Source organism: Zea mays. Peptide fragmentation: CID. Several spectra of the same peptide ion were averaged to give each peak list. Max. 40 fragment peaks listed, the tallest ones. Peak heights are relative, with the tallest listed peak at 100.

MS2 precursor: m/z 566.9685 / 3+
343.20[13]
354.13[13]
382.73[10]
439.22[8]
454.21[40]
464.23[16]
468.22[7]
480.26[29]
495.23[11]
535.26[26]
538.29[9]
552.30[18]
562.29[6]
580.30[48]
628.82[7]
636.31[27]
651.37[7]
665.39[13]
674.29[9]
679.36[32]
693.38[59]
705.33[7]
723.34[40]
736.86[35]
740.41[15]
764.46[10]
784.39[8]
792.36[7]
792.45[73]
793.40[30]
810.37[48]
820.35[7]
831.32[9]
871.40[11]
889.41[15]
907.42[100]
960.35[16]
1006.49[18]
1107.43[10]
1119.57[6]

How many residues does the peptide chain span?
The peptide is 16 residues long.

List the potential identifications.
LLDTHLVPSSTATESK - 0.99

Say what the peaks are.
{"internal-DTH": 354.13, "y9²⁺": 454.21, "y4": 464.23, "y10-NH3²⁺": 495.23, "y5": 535.26, "a5": 552.30, "b5-H2O": 562.29, "b5": 580.30, "y12²⁺": 628.82, "y6": 636.31, "a6": 665.39, "b6": 693.38, "y7-H2O": 705.33, "y7": 723.34, "y14²⁺": 736.86, "a7": 764.46, "y15-H2O²⁺": 784.39, "y8-H2O": 792.36, "b7": 792.45, "y15²⁺": 793.40, "y8": 810.37, "y9-H2O": 889.41, "y9": 907.42, "y10": 1006.49, "y11": 1119.57}

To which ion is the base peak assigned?
It is y9 at m/z 907.42: the last 9 residues (PSSTATESK), charge 1+.

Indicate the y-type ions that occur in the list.
y4, y5, y6, y7, y8, y9, y10, y11, y12, y14 and y15.

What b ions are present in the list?
b5, b6 and b7.